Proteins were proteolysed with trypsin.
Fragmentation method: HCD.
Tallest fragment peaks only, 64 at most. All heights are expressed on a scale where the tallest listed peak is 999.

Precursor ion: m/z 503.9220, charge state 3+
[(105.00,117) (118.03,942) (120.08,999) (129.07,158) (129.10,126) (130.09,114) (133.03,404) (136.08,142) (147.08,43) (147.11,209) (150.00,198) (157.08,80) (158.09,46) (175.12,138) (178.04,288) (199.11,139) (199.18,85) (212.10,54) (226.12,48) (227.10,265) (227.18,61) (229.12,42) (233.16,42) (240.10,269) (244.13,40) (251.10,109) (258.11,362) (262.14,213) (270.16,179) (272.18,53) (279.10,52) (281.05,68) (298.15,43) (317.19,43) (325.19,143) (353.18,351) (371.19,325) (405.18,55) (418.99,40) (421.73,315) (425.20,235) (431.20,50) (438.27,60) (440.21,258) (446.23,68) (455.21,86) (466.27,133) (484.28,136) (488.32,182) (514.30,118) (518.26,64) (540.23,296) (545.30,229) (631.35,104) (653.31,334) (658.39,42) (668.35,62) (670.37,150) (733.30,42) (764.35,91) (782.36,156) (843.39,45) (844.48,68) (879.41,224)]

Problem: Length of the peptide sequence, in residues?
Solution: It has 12 residues.

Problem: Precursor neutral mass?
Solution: Computed: 1508.744 Da. Method: (m/z − 1.00728) × 3.

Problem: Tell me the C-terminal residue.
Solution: That is lysine (K).

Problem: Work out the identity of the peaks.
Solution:
  147.11 y_1
  262.14 y_2
  425.20 y_3
  540.23 y_4
  653.31 y_5
  782.36 y_6
  879.41 y_7
  440.21 y_7++
  258.11 b_2
  371.19 b_3
  484.28 b_4
  631.35 b_5
  129.10 y_1-H2O
  130.09 y_1-NH3
  244.13 y_2-H2O
  764.35 y_6-H2O
  431.20 y_7-H2O++
  240.10 b_2-H2O
  353.18 b_3-H2O
  466.27 b_4-H2O
  199.11 int(PE-CO)
  199.18 int(II-CO)
  227.10 int(PE)
  227.18 int(II)
  229.12 int(ID)
  251.10 int(DY-CO)
  279.10 int(DY)
  455.21 int(PEID)
  733.30 int(PEIDYD)
  120.08 imm(F)
  136.08 imm(Y)

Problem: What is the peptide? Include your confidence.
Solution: EQIIFPEIDYDK
How sure: 99%
Not ruled out: none close

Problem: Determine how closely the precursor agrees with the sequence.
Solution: The theoretical m/z is 503.9206, which gives an error of +2.8 ppm.

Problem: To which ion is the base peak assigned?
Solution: The m/z 120.08 peak is imm(F), meaning the immonium ion of phenylalanine.

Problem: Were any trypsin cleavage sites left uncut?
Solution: None.

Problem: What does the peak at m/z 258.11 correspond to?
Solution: That peak, m/z 258.11, is b_2: the first 2 residues (EQ), charge 1+.